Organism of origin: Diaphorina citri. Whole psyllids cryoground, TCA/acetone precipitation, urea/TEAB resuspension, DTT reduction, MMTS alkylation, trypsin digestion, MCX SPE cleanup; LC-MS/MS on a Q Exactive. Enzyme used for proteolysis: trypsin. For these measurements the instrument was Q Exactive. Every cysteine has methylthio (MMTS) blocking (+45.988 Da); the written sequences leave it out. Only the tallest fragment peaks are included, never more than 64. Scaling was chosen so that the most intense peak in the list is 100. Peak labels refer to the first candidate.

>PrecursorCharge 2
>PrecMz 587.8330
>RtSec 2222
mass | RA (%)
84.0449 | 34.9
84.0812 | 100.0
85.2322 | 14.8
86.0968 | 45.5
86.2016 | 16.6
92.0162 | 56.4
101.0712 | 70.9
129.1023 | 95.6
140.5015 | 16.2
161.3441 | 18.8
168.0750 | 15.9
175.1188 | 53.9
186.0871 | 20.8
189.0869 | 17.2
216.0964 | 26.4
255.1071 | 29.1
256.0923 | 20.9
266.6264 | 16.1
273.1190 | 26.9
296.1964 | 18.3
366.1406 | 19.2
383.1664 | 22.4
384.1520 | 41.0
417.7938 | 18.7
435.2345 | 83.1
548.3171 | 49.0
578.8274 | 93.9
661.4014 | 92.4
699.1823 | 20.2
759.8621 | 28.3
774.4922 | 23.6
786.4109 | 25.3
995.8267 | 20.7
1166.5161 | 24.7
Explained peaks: {"175.1188": "y1 +R", "435.2345": "y3 +PY", "548.3171": "y4 +I", "661.4014": "y5 +I", "774.4922": "y6 +I", "186.0871": "b2 +QG", "273.1190": "b3 +S", "168.0750": "b2-18", "255.1071": "b3-18", "256.0923": "b3-17", "383.1664": "b4-18", "384.1520": "b4-17", "101.0712": "a1", "578.8274": "prec-18^2+", "216.0964": "SQ internal", "84.0449": "Q-17 immonium", "86.0968": "L/I immonium"}
Candidate peptides:
1. QGSQIIIPYR (prob. 99%)
Mods: none | Molecular formula: C53H87N15O15 | Precursor error: +0.7 ppm | Backbone bonds with an ion: 7 of 9 | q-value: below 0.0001 | Organism: Diaphorina citri | Order not shown by the fragments: Q1-G2, P8-Y9